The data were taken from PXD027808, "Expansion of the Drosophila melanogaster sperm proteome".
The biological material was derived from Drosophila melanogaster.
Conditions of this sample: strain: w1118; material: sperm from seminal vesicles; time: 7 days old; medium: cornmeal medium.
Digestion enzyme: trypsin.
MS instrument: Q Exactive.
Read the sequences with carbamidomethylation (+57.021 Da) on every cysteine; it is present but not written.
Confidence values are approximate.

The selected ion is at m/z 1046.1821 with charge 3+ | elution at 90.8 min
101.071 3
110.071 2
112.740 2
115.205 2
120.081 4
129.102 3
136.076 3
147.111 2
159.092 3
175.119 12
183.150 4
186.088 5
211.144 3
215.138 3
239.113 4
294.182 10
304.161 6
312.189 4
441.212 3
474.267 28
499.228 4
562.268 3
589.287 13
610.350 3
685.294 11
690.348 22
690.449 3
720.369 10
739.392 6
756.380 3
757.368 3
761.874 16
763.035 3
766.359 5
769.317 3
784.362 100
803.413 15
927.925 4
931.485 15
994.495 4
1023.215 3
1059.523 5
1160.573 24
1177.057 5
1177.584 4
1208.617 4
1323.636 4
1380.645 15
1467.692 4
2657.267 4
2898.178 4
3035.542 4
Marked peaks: y1 +R at 175.119 | y2 +E at 304.161 | y4 +GL at 474.267 | y5 +N(deam) at 589.287 | y6 +T at 690.348 | y7 +L at 803.413 | y8 +Q at 931.485 | y9 +Q at 1059.523 | y10 +T at 1160.573 | y11 +Y at 1323.636 | y12 +G at 1380.645 | y13 +S at 1467.692 | y21²⁺ at 1177.057 | b2 +TH at 239.113 | b4 +LM(ox) at 499.228 | b6 +DA at 685.294 | b7 +V at 784.362 | b8²⁺ +P at 441.212 | b9 +L at 994.495 | b11 +TL at 1208.617 | b14²⁺ +GQE at 761.874 | y16-NH3²⁺ at 927.925 | b7-H2O at 766.359 | int PL-CO at 183.150 | int PL at 211.144 | int LT at 215.138 | int PLT-H2O at 294.182 | int PLT at 312.189 | int PLTLGQ at 610.350 | imm(Q) at 101.071 | imm(H) at 110.071 | imm(F) at 120.081 | imm(Y) at 136.076
Proposed sequence: THLM(ox)DAVPLTLGQEFSGYTQQLTN(deam)GLER
Confidence: 99%
Elemental formula: C136H214N36O47S
Calculated monoisotopic mass: 3135.5183 Da
Precursor mass error: +2.0 ppm
Intensity explained: 84%
Bond coverage: 20 of 27